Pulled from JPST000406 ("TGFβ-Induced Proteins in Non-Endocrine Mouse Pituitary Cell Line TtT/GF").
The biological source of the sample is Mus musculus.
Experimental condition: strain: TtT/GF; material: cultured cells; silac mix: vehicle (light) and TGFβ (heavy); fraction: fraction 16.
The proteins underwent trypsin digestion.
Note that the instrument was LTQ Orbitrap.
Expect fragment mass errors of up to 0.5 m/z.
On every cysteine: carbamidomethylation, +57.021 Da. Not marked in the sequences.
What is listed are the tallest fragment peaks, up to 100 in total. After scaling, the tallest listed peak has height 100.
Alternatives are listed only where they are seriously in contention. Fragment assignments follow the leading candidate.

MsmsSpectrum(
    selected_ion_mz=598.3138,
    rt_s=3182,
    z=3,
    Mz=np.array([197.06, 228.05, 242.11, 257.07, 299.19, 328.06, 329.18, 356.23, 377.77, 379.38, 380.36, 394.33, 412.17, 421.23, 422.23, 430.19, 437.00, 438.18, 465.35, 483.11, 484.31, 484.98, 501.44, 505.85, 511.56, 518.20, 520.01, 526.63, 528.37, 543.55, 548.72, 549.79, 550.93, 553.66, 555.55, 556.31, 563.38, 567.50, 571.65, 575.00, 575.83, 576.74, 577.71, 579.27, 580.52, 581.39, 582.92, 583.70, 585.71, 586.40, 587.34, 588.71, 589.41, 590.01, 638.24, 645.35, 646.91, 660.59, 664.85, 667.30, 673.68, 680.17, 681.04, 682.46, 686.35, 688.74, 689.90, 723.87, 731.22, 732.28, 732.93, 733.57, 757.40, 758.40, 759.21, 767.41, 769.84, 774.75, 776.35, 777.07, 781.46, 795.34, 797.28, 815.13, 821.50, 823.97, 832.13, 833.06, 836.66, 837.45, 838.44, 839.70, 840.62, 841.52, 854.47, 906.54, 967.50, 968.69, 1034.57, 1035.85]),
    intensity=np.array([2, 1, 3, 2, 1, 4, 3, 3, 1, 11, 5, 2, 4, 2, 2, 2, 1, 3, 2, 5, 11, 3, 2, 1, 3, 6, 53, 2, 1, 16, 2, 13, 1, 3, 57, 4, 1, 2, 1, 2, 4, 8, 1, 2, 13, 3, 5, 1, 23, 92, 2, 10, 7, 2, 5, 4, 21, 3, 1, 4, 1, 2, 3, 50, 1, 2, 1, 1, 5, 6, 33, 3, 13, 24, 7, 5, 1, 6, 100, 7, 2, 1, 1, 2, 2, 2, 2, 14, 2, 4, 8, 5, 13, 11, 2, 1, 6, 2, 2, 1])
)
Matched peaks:
y4 422.23
y10 2+ 582.92
y11 2+ 646.91
y12 2+ 682.46
y13 2+ 732.93
y14 2+ 776.35
y15 2+ 833.06
y15 3+ 555.55
b3 242.11
b5 430.19
b8 758.40
b10 1034.57
y15-H2O 3+ 549.79
b5-H2O 412.17
b8 M+1 759.21
Assignment: GALSTAQEYLVTHPSGR(+6) - 0.99
Mods: a heavy SILAC label on R17
Theoretical neutral mass: 1791.9211 Da
Taxon: Mus musculus
Order not fixed by the main ion series: G1-A2, Y9-L10, V11-H13, P14-R17